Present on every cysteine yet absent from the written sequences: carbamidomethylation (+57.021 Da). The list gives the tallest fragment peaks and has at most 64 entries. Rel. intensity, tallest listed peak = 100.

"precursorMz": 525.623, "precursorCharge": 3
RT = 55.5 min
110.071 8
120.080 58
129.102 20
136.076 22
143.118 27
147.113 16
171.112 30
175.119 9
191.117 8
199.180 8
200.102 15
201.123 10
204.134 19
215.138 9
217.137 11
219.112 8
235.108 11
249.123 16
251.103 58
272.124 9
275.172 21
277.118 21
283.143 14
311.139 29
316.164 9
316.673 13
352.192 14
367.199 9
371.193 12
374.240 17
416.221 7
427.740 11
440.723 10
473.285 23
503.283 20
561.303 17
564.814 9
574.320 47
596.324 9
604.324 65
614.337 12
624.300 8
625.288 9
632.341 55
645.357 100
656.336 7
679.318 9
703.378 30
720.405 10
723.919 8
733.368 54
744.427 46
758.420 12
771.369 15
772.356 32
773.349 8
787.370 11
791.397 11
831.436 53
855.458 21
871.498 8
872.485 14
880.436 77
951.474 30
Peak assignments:
y(1)+	147.113
y(2)+	204.134
y(3)+	275.172
y(4)+	374.240
y(5)+	503.283
y(6)+	574.320
y(7)+	645.357
y(8)+	744.427
y(9)+	872.485
b(5)+	561.303
b(6)+	632.341
b(6)++	316.673
b(7)+	703.378
b(7)++	352.192
b(8)+	831.436
b(8)++	416.221
y(1)-H2O+	129.102
y(9)-NH3+	855.458
y(9)-H2O++	427.740
internal VA-CO	143.118
internal VA	171.112
internal FA-CO	191.117
internal AQ	200.102
internal FA	219.112
internal AAE	272.124
internal PFA	316.164
internal VAAE	371.193
imm. F	120.080
Best match: KSTPFAAQVAAEVAGK
Est. probability: 0.99
Modifications: none | Chemical formula: C70H115N19O22 | Explained intensity: 52% | Bonds covered: 11 of 15 | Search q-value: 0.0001 | Neutral mass: 1573.847 Da | Order taken from the database: K1-F5

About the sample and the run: Digest: trypsin. MS2 spectra: HCD, acquired on LTQ Orbitrap.